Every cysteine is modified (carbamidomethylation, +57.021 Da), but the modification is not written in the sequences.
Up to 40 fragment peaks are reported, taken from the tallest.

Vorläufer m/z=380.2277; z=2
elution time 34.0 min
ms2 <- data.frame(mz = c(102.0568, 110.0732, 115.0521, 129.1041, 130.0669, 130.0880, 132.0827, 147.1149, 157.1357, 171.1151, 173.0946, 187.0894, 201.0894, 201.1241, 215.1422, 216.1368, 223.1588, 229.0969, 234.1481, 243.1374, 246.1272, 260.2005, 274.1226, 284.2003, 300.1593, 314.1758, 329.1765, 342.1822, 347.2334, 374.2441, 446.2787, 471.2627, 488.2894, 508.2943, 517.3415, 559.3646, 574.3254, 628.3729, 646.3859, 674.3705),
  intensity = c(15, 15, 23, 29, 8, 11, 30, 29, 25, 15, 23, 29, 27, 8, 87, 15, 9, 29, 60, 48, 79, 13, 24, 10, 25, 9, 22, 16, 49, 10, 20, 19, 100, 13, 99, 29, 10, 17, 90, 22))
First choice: AELASIR (leaning)
Peak annotations: 446.2787: y4, 559.3646: y5, 201.0894: b2, 314.1758: b3, 173.0946: a2

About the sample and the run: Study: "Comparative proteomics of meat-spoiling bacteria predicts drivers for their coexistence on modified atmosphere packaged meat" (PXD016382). Conditions of this sample: material: bacterial cells; medium: meat simulation medium; time: exponential growth phase. Proteins were digested with trypsin. Spectra from Q Exactive HF-X, fragmentation method HCD.